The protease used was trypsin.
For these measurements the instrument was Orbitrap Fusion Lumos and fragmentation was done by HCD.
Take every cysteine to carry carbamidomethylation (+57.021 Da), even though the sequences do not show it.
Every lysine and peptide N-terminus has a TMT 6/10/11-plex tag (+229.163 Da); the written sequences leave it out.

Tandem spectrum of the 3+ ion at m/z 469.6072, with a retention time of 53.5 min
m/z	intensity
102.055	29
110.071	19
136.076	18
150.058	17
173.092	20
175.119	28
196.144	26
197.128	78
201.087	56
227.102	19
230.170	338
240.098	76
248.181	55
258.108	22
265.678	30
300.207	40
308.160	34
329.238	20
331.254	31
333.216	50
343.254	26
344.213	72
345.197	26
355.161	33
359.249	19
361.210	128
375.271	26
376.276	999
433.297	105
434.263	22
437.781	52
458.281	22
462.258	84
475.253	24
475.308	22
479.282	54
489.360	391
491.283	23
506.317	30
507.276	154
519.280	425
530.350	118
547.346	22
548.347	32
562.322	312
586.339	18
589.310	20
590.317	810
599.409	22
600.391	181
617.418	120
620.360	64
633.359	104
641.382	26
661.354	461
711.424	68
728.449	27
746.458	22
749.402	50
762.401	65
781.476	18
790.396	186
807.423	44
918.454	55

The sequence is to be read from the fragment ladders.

The precursor ion (m/z 469.6072, charge 3+) has a neutral mass of 1405.800 Da.

y series from the C-terminal end, starting value H2O + H+ (19.018):
y1 376.276: +357.258 = K(+229.16)
y2 489.360: +113.084 = L/I
y3 617.418: +128.058 = Q
y4 746.458: +129.040 = E
Last y ion to MH+: 660.35 = residues left unassigned

In the b series, reading runs from the N-terminus and begins at a proton (1.007):
b1 361.210: +360.203 = M with the terminal +229.16
b2 462.258: +101.048 = T
b3 519.280: +57.022 = G
b4 590.317: +71.037 = A
b5 661.354: +71.037 = A
b6 790.396: +129.042 = E
b7 918.454: +128.058 = Q
Delta (MH+ - H2O - last b): 470.34 = perhaps K(+229.16) + L/I (order unknown)

MTGAAEQIK matches; calculated mass 1405.800 Da. Caveat: nothing in these steps tells L from I.

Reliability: secure, 99%
Annotation:
| m/z | ion |
|---|---|
| 376.276 | y1 +K |
| 489.360 | y2 +I |
| 617.418 | y3 +Q |
| 746.458 | y4 +E |
| 361.210 | b1 +M |
| 462.258 | b2 +T |
| 519.280 | b3 +G |
| 590.317 | b4 +A |
| 661.354 | b5 +A |
| 790.396 | b6 +E |
| 918.454 | b7 +Q |
| 359.249 | y1-NH3 |
| 599.409 | y3-H2O |
| 600.391 | y3-NH3 |
| 728.449 | y4-H2O |
| 333.216 | a1 |
| 434.263 | a2 |
| 491.283 | a3 |
| 562.322 | a4 |
| 633.359 | a5 |
| 762.401 | a6 |
| 173.092 | AE-CO internal |
| 201.087 | AE internal |
| 240.098 | EQ-H2O internal |
| 258.108 | EQ internal |
| 102.055 | Imm-E |
| 230.170 | tag ion |